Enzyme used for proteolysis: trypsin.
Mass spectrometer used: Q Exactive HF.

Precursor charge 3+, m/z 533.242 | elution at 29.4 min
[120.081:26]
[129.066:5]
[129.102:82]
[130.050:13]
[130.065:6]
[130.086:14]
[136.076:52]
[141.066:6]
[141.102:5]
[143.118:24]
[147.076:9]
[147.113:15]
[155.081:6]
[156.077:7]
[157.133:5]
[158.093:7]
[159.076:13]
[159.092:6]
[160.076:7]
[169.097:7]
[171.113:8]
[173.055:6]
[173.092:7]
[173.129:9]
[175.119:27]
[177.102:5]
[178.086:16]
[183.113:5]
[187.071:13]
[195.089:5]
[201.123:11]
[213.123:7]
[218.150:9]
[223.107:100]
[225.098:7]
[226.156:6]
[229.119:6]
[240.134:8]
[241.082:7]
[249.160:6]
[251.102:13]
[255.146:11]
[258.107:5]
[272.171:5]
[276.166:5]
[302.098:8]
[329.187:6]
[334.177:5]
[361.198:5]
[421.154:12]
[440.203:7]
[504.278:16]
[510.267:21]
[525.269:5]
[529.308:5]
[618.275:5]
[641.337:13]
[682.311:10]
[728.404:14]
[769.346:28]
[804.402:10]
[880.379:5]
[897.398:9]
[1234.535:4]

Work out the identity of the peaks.
147.11 [y1 +K]; 218.15 [y2 +A]; 504.28 [y5 +GTQ]; 641.34 [y6 +H]; 804.40 [y7 +Y]; 1234.54 [y11]; 251.10 [b2 +SY]; 129.10 [y1-H2O]; 130.09 [y1-NH3]; 201.12 [y2-NH3]; 223.11 [a2]; 302.10 [internal DGE]; 136.08 [immonium Y]

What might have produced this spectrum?
  SYIDGEEYHGTQAK: 0.99

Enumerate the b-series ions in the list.
b2.

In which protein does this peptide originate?
Arb2 domain family protein (An07g06520, A0A254UE53, Aspergillus niger), residues 51 to 64; the same sequence is also encoded elsewhere (other genes: 6).

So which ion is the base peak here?
The peak at m/z 223.107 is the ion a2, which here means the first 2 residues (SY), charge 1+, minus CO.